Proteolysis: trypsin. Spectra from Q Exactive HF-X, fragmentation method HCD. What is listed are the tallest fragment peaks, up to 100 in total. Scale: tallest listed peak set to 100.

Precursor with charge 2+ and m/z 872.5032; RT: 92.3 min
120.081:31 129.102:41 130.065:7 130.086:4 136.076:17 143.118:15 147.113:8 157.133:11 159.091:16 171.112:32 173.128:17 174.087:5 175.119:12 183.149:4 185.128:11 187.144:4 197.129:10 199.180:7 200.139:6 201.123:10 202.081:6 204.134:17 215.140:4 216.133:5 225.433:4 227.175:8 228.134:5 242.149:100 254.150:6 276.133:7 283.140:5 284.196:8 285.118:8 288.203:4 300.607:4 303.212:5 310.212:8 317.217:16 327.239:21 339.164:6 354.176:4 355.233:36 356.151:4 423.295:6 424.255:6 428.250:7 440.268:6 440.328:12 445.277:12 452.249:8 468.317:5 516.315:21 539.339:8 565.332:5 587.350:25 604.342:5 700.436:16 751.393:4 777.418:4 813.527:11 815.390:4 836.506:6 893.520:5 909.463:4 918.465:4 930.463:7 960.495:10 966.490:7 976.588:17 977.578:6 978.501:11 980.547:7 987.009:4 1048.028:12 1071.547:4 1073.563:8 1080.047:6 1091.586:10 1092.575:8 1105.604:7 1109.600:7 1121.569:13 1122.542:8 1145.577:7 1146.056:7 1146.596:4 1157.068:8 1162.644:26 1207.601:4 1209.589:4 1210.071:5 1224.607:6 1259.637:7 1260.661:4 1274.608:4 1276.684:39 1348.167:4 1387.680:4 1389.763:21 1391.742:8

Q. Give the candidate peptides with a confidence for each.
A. GLALLNGEYLLAAQLGK
Reliability: 99%

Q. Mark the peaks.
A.
m/z 147.11: y1
m/z 204.13: y2
m/z 317.22: y3
m/z 445.28: y4
m/z 516.32: y5
m/z 587.35: y6
m/z 700.44: y7
m/z 976.59: y9
m/z 1162.64: y11
m/z 1276.68: y12
m/z 1389.76: y13
m/z 171.11: b2
m/z 242.15: b3
m/z 355.23: b4
m/z 468.32: b5
m/z 129.10: y1-H2O
m/z 130.09: y1-NH3
m/z 428.25: y4-NH3
m/z 565.33: b6-NH3
m/z 751.39: b8-NH3
m/z 143.12: a2
m/z 327.24: a4
m/z 157.13: int(LA-CO)
m/z 185.13: int(LA)
m/z 199.18: int(LL-CO)
m/z 200.14: int(LN-CO)
m/z 227.18: int(LL)
m/z 228.13: int(LN)
m/z 136.08: Imm-Y

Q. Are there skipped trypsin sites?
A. It has none.

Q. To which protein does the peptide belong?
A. WD repeat-containing protein 18 (WDR18, Q9BV38), residues 43 to 59.

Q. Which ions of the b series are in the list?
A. b2, b3, b4 and b5.